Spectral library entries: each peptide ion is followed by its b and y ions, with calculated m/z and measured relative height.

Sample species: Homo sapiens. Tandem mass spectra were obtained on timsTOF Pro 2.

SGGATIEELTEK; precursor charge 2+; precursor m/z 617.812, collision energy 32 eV
276.155 67 y2
374.167 52 b5
490.287 53 y4
619.330 42 y5
748.372 80 y6
858.420 35 b9
861.456 100 y7
962.504 77 y8
1033.541 27 y9
1090.563 44 y10
1147.584 18 y11

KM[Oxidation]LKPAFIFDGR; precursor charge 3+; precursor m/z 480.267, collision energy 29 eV
347.167 68 y3
389.222 100 b3
416.741 85 b7^2+
461.743 88 y8^2+
494.236 53 y4
607.320 51 y5
754.388 57 y6
825.425 68 y7
832.475 56 b7
922.478 57 y8

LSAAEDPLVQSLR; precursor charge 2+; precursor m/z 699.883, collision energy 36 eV
272.160 59 b3
343.198 45 b4
375.235 83 y3
503.294 95 y4
587.267 46 b6
602.362 48 y5
684.320 37 b7
715.446 76 y6
797.404 6 b8
812.499 75 y7
896.472 71 b9
927.526 100 y8
1056.568 40 y9
1127.605 48 y10
1198.643 68 y11
1285.675 43 y12

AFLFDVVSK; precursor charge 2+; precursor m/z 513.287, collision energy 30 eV
332.197 36 b3
547.309 100 y5
694.377 89 y6
807.461 75 y7
954.529 50 y8

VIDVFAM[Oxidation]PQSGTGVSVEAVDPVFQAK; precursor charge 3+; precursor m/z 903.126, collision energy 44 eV
328.187 30 b3
346.208 31 y3
427.255 23 b4
452.250 32 y8^2+
552.290 26 y10^2+
574.324 15 b5
645.340 20 y12^2+
645.361 26 b6
689.398 100 y6
773.909 52 y15^2+
792.396 26 b7
804.425 26 y7
903.493 21 y8
958.492 32 y19^2+
974.531 28 y9
1017.507 19 b9
1032.009 57 y20^2+
1103.573 19 y10
1104.539 16 b10
1202.642 33 y11
1262.609 19 b12
1289.674 18 y12
1319.630 6 b13

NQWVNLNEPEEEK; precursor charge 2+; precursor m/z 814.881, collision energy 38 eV
405.198 57 y3
429.188 35 b3
528.257 100 b4
631.293 30 y5
755.383 24 b6
760.336 39 y6
869.426 55 b7
874.379 43 y7
987.463 59 y8
998.469 26 b8
1101.506 58 y9
1200.574 51 y10
1386.654 36 y11

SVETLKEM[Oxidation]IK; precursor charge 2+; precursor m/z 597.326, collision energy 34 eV
316.150 74 b3
407.232 82 y3
417.198 57 b4
530.282 100 b5
536.275 62 y4
664.370 21 y5
777.454 59 y6
787.420 57 b7
878.502 89 y7
934.455 50 b8
1007.544 81 y8